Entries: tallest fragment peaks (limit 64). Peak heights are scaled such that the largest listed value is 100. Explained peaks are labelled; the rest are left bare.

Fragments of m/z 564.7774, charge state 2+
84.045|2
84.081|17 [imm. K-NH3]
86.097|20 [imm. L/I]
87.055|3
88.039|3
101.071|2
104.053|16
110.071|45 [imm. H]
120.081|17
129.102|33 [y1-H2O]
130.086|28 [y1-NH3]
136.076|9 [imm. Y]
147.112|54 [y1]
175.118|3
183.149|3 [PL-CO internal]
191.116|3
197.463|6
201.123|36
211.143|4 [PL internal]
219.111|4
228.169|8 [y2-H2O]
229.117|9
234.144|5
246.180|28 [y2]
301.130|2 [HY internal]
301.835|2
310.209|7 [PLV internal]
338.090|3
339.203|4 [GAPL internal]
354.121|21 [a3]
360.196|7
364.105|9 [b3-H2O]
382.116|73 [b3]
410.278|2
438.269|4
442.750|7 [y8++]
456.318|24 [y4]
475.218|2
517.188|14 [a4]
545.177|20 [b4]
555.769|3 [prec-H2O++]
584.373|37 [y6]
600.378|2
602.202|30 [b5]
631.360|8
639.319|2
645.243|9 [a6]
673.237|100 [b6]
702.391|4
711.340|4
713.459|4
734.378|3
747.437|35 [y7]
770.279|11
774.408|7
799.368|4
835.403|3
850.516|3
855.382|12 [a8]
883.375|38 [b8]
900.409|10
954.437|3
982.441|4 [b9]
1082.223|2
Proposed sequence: C[+39.9949]THYGAPLVK
Assignment confidence: medium
Neutral mass: 1127.540 Da

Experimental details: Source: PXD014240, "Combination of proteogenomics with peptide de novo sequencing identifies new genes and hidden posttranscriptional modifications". Source species: Sordaria macrospora. Sample conditions: strain: R19027 (wild type); genotype: wild type; genome: PRJNA391581; material: mycelium; time: 7 days; medium: BMM liquid medium; method: trypsin digestion, pH 8. Proteolytic enzyme: trypsin.